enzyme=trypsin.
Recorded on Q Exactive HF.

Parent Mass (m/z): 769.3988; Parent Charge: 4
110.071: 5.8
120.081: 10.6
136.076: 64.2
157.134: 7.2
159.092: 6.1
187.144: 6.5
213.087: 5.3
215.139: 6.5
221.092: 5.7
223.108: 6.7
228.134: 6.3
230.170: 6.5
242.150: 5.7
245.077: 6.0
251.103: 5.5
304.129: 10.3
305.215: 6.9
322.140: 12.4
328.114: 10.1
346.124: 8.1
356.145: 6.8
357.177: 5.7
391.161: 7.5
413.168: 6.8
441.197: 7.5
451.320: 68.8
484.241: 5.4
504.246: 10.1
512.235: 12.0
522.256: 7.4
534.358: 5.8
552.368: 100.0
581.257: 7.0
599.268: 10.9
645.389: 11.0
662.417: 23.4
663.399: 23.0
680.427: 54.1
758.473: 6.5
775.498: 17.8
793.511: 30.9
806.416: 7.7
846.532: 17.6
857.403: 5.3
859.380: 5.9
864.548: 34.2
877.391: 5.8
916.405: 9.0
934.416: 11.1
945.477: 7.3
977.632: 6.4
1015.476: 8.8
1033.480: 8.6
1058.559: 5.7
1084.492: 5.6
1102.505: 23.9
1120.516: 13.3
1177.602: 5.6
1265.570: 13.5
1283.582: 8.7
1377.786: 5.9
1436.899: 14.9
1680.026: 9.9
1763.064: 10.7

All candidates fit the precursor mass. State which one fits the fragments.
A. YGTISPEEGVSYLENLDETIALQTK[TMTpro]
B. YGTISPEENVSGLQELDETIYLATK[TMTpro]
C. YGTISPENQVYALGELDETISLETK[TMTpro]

Final answer: A, YGTISPEEGVSYLENLDETIALQTK[TMTpro]. Series b and y, matched ions: 14 for A, 6 for B and 5 for C.

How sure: 0.99
Annotation:
mz,ion
136.076,Imm-Y
187.144,int(TI-CO)
215.139,int(TI)
221.092,b2
223.108,int(SY-CO)
228.134,int(NL)
242.150,int(LQ)
245.077,int(DE)
251.103,int(SY)
304.129,b3-H2O
305.215,tag ion
322.140,b3
328.114,int(DET-H2O)
346.124,int(DET)
356.145,int(PEE)
357.177,int(LEN)
413.168,int(PEEG)
451.320,y1
504.246,b5-H2O
512.235,int(PEEGV)
522.256,b5
534.358,y2-H2O
552.368,y2
599.268,int(PEEGVS)
662.417,y3-H2O
663.399,y3-NH3
680.427,y3
775.498,y4-H2O
793.511,y4
846.532,y5-H2O
859.380,b8-H2O
864.548,y5
877.391,b8
916.405,b9-H2O
934.416,b9
977.632,y6
1015.476,b10-H2O
1033.480,b10
1102.505,b11-H2O
1120.516,b11
1265.570,b12-H2O
1283.582,b12